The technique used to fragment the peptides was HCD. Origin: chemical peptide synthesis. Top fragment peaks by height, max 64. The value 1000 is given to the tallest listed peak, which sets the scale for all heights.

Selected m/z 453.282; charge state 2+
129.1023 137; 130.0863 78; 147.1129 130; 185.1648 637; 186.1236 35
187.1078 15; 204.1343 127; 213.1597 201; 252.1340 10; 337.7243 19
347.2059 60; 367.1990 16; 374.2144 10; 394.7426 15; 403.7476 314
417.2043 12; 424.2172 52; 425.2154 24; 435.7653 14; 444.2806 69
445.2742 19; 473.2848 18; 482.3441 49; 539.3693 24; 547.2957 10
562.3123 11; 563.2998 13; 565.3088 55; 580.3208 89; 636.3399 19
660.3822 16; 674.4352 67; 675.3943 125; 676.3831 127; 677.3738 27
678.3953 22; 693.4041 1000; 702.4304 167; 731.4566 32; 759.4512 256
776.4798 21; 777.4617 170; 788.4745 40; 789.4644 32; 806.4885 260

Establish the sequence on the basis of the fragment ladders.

The precursor's neutral mass is 904.549 Da, given m/z 453.282 and charge 2+.

For the y series, read from the C-terminus and start from water plus a proton (19.018):
y1 147.1129: +128.0951 = K
y2 204.1343: +57.0214 = G
y3 367.1990: +163.0647 = Y
y4 424.2172: +57.0182 = G
y5 580.3208: +156.1036 = R
y6 693.4041: +113.0833 = L/I
y7 806.4885: +113.0844 = L/I
Remaining mass between the last y ion and MH+: 99.07 = V

b ladder, read from the N-terminal end, beginning with a proton (1.007):
b2 213.1597: +212.1524 = a mass that would fit L/I + V
b4 482.3441: +269.1844 = a mass that would fit L/I + R
b5 539.3693: +57.0252 = G
b6 702.4304: +163.0611 = Y
b7 759.4512: +57.0208 = G
Beyond the last b ion, up to the whole peptide (MH+, less water): 128.09 = K

Peptide matched to the spectrum: VILRGYGK, computed mass 904.549 Da. These steps cannot tell L from I.

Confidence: near certain, 99%
Assigned peaks: 129.1023 y1-18, 130.0863 y1-17, 147.1129 y1, 185.1648 a2, 186.1236 y2-18, 187.1078 y2-17, 204.1343 y2, 213.1597 b2, 347.2059 y6(2+), 367.1990 y3, 403.7476 y7(2+), 424.2172 y4, 444.2806 precursor-18(2+), 482.3441 b4, 539.3693 b5, 580.3208 y5, 674.4352 a6, 676.3831 y6-17, 693.4041 y6, 702.4304 b6, 731.4566 a7, 759.4512 b7, 789.4644 y7-17, 806.4885 y7